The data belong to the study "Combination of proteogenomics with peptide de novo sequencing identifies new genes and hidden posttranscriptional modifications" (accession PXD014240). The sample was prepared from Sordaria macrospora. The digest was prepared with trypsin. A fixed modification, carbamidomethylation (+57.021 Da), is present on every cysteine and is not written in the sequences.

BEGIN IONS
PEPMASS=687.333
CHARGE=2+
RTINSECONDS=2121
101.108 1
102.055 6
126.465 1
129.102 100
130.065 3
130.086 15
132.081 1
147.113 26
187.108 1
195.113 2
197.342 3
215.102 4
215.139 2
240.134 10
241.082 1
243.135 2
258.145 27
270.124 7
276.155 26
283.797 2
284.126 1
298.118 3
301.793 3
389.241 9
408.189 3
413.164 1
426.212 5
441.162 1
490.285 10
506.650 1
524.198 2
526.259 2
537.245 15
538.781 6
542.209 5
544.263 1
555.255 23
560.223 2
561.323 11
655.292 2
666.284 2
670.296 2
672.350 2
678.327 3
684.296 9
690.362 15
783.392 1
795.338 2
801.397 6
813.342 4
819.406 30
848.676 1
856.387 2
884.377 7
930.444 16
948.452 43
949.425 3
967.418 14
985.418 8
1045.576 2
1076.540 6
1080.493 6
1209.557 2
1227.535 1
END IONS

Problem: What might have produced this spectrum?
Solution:
#1 [Gln->pyro-Glu]-QWKEEEATIEK (prob. 99%)

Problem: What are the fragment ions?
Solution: 101.108 is imm K; 102.055 is imm E; 129.102 is y1-H2O; 130.086 is y1-NH3; 147.113 is y1; 215.139 is internal-TI; 243.135 is internal-IE; 258.145 is y2-H2O; 270.124 is a2; 276.155 is y2; 298.118 is b2; 389.241 is y3; 426.212 is b3; 490.285 is y4; 537.245 is b4-H2O; 538.781 is y9++; 555.255 is b4; 561.323 is y5; 666.284 is b5-H2O; 672.350 is y6-H2O; 678.327 is prec-H2O++; 684.296 is b5; 690.362 is y6; 795.338 is b6-H2O; 801.397 is y7-H2O; 813.342 is b6; 819.406 is y7; 856.387 is a7; 884.377 is b7; 930.444 is y8-H2O; 948.452 is y8; 967.418 is b8-H2O; 985.418 is b8; 1076.540 is y9; 1080.493 is b9-H2O; 1227.535 is b10

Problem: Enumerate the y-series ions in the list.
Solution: y1, y2, y3, y4, y5, y6, y7, y8 and y9.

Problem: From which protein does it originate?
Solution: Obg-like ATPase 1 (SMACR_04940, A0A8S8ZFH1), residues 388 to 398.